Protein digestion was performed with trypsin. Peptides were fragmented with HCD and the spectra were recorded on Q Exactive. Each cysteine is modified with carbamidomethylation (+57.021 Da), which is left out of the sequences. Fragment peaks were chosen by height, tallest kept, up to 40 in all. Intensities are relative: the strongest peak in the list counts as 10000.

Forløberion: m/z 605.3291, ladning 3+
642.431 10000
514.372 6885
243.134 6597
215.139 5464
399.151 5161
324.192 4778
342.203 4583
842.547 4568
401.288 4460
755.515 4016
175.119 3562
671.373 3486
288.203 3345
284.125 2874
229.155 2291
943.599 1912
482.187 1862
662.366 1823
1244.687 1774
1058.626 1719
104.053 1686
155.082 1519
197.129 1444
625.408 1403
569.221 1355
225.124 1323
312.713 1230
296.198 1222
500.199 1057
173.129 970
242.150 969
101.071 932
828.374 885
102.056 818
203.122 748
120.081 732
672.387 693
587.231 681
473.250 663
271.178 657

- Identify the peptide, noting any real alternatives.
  {"ELVMPGEDTSLQLLLR": 0.99}

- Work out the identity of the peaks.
  imm. Q (101.07) | a1+ (102.06) | imm. M (104.05) | int. PG (155.08) | y1+ (175.12) | a2+ (215.14) | b2-H2O+ (225.12) | int. LQ (242.15) | b2+ (243.13) | y2-NH3+ (271.18) | int. PGE (284.13) | y2+ (288.20) | b3-H2O+ (324.19) | b3+ (342.20) | int. PGED (399.15) | y3+ (401.29) | int. PGEDT (500.20) | y4+ (514.37) | int. PGEDTS (587.23) | y5-NH3+ (625.41) | y5+ (642.43) | y12-H2O++ (662.37) | y12++ (671.37) | y6+ (755.52) | y7+ (842.55) | y8+ (943.60) | y9+ (1058.63) | y11+ (1244.69)

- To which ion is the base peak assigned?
  At m/z 642.431: y5+, corresponding to the last 5 residues (QLLLR), charge 1+.

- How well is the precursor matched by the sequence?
  Against the calculated m/z of 605.3291, the error is 0.0 ppm.